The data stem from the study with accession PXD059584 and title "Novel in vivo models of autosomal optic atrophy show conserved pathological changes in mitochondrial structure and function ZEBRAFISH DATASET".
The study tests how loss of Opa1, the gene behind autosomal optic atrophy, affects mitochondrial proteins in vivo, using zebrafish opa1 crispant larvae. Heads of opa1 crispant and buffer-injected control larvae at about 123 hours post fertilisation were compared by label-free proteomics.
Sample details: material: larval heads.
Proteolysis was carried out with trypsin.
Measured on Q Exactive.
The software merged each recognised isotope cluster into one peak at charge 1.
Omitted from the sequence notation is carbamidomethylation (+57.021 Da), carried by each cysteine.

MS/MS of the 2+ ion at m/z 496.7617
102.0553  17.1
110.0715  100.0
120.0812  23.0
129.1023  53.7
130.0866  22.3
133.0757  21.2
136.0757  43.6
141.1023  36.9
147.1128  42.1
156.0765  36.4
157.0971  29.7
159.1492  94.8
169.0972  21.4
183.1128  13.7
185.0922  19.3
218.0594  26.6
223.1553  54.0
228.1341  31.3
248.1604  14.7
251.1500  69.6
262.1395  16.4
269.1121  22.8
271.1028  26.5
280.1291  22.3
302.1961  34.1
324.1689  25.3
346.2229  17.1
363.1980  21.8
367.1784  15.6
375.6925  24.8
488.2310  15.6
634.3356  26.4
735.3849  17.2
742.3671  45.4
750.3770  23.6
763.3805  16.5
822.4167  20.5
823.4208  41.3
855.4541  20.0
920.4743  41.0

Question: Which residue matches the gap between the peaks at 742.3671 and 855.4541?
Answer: The residue mass of leucine or isoleucine (L/I) is 113.0841, which matches the gap of 113.0870.

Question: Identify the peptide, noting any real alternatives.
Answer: HLIHETDK
Est. probability: 0.99

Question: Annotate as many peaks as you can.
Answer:
y1	147.1128
y2	262.1395
y6	742.3671
y7	855.4541
b2	251.1500
y1-H2O	129.1023
y1-NH3	130.0866
b3-H2O	346.2229
a2	223.1553
Imm-E	102.0553
Imm-H	110.0715

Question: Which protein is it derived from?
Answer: Reticulocalbin 3, EF-hand calcium binding domain (rcn3, Q6IQR6), residues 272 to 279.